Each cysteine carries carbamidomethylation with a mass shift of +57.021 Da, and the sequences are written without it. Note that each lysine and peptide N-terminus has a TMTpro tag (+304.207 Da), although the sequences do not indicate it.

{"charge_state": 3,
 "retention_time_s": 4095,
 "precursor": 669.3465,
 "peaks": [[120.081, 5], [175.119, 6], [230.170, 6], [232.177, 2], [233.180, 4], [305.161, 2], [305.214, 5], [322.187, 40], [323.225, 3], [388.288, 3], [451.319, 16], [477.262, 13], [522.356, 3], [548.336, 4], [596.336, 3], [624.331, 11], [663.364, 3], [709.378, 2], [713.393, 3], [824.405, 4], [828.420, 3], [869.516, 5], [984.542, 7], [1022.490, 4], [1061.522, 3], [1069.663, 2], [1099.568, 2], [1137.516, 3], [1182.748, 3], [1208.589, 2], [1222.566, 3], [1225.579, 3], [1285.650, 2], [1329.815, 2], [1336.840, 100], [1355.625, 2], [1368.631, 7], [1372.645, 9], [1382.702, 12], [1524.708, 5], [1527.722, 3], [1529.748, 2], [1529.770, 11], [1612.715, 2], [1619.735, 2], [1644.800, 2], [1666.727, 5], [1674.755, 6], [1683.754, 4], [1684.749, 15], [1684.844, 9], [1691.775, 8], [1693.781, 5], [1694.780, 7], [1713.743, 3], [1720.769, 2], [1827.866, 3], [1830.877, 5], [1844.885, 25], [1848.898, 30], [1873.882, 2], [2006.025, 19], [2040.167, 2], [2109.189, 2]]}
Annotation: 120.081: imm. F, 175.119: y1, 305.161: y2-NH3, 305.214: intact tag, 322.187: y2, 477.262: b2, 596.336: a3, 624.331: b3, 663.364: internal-DDK, 869.516: y4, 984.542: y5, 1022.490: b6, 1061.522: internal-PWDDKD, 1099.568: y6, 1137.516: b7, 1285.650: y7, 1382.702: y8, 1529.770: y9, 1644.800: y10, 1684.844: b9, 2006.025: precursor
Suggested sequence: GDFPWDDKDFR, probability 0.99
Mods: only the fixed ones
Formula: C80[13C]14H134N18[15N]4O26
Intensity explained: 34%
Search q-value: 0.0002
From protein: AFG3 like matrix AAA peptidase subunit 2 (Afg3l2, F1LN92)
Location: 133-143
Precursor neutral mass: 2005.018 Da

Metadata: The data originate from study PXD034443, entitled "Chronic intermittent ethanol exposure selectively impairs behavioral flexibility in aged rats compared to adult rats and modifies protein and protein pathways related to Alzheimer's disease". The sample analysed here came from Rattus norvegicus. Protein cleavage by trypsin. Spectra from Q Exactive HF.